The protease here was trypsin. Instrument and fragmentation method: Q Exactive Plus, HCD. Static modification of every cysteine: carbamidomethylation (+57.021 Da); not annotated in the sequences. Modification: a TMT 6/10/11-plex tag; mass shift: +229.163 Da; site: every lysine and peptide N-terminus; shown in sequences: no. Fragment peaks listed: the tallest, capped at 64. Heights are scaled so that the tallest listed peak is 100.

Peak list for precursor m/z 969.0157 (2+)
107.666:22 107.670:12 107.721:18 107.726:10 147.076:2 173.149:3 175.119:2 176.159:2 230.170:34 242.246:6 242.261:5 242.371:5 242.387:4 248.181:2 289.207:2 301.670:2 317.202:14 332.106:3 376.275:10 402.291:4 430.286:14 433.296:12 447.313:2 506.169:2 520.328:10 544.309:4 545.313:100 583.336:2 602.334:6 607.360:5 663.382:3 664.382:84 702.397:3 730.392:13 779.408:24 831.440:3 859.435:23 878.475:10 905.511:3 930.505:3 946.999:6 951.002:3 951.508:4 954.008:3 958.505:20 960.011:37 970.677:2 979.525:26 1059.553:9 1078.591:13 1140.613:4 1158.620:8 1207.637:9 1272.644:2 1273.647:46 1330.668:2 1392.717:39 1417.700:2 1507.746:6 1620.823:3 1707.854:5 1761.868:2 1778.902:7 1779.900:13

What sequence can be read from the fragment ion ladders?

The precursor has m/z 969.0157 and charge 2+, which gives a neutral mass of 1936.017 Da.

Stepping through the y ions from the C-terminus, beginning from water plus a proton (19.018):
y1 376.275: +357.257 = K(+229.16)
y2 433.296: +57.021 = G
y3 520.328: +87.032 = S
y4 607.360: +87.032 = S
y5 664.382: +57.022 = G
y6 779.408: +115.026 = D
y7 878.475: +99.067 = V
y8 979.525: +101.050 = T
y9 1078.591: +99.066 = V
y10 1207.637: +129.046 = E
y12 1392.717: +185.080 = perhaps A + N, or G + Q (order unknown)
y13 1507.746: +115.029 = D
y14 1620.823: +113.077 = L/I
The whole peptide (MH+) lies 316.20 above the last y ion, matching S with the terminal +229.16

b ladder (N-terminus first), start = proton (1.007):
b1 317.202: +316.195 = S with the terminal +229.16
b2 430.286: +113.084 = L/I
b3 545.313: +115.027 = D
b4 602.334: +57.021 = G
b5 730.392: +128.058 = Q
b6 859.435: +129.043 = E
b7 958.505: +99.070 = V
b8 1059.553: +101.048 = T
b9 1158.620: +99.067 = V
b10 1273.647: +115.027 = D
b11 1330.668: +57.021 = G
b12 1417.700: +87.032 = S
From the final b ion to the full peptide (MH+, water subtracted): 501.31 = residues left unassigned

The peptide that matches is SLDGQEVTVDGSSGK, with a calculated mass of 1936.015 Da. These steps cannot tell L from I.

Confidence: 99%
What each peak is: 545.313 b3 | 664.382 y5 | 1273.647 b10 | 1392.717 y12 | 960.011 precursor-H2O^2+ | 230.170 whole tag | 979.525 y8 | 779.408 y6 | 859.435 b6 | 958.505 b7 | 317.202 b1 | 430.286 b2 | 1078.591 y9 | 730.392 b5 | 433.296 y2 | 520.328 y3 | 878.475 y7 | 376.275 y1 | 1059.553 b8 | 1207.637 y10 | 1158.620 b9 | 1507.746 y13 | 602.334 b4 | 607.360 y4 | 1140.613 b9-H2O | 402.291 a2 | 1620.823 y14 | 831.440 a6 | 702.397 a5 | 930.505 a7 | 1417.700 b12 | 1330.668 b11 | 289.207 a1